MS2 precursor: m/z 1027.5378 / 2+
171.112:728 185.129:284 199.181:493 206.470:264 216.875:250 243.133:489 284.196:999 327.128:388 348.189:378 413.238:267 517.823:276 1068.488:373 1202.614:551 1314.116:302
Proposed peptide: VAILEPNDPSDVTEIIGSGK
Confidence in the match: low, 60%
Also possible: another sequence or form [low, 40%]
Neutral mass: 2053.061 Da
Ion assignments:
284.196,b3
171.112,b2
1202.614,y12
243.133,internal LE
327.128,internal PND
348.189,y4
185.129,internal AI
413.238,internal EIIG

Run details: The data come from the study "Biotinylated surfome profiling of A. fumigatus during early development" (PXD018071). The sample was taken from Aspergillus fumigatus CEA10. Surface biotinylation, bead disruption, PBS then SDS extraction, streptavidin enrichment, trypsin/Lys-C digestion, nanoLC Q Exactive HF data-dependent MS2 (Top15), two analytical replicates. The sample: strain: CEA10; extract: SDS buffer extract. For digestion, trypsin was used. Acquisition instrument: Q Exactive HF.